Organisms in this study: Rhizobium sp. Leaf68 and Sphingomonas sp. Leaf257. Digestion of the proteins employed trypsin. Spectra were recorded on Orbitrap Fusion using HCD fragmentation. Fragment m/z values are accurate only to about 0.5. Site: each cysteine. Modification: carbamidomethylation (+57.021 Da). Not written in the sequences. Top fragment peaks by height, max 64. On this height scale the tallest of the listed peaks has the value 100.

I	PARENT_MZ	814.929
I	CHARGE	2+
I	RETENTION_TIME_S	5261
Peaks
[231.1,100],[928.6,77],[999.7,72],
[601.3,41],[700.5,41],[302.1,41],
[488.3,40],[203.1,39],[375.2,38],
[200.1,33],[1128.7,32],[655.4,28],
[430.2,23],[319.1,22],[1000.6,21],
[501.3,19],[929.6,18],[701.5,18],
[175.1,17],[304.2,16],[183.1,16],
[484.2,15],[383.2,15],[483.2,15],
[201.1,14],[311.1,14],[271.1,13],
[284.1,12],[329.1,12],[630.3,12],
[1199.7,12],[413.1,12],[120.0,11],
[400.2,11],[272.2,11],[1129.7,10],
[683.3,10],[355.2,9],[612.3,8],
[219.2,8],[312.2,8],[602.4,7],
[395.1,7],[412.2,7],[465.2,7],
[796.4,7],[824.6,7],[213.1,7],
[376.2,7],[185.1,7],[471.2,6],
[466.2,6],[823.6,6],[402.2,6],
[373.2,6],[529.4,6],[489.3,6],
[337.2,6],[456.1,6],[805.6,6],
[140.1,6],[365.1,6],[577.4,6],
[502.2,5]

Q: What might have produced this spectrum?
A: TEAQAEALDVLLAER, 99%

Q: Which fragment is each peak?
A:
175.1	y1+
203.1	a2+
213.1	b2-H2O+
231.1	b2+
284.1	b3-H2O+
302.1	b3+
304.2	y2+
375.2	y3+
376.2	y3+ isotope
402.2	a4+
412.2	b4-H2O+
413.1	b4-NH3+
430.2	b4+
471.2	y4-NH3+
483.2	b5-H2O+
484.2	b5-NH3+
488.3	y4+
489.3	y4+ isotope
501.3	b5+
502.2	b5+ isotope
601.3	y5+
612.3	b6-H2O+
630.3	b6+
655.4	y12-H2O++
683.3	b7-H2O+
700.5	y6+
701.5	y6+ isotope
796.4	b8-H2O+
928.6	y8+
929.6	y8+ isotope
999.7	y9+
1000.6	y9+ isotope
1128.7	y10+
1129.7	y10+ isotope
1199.7	y11+

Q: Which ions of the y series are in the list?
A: y1, y2, y3, y4, y5, y6, y8, y9, y10 and y11.

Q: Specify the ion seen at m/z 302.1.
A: m/z 302.1 is identified as b3+, representing the first 3 residues (TEA), charge 1+.

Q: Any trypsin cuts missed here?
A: It has none.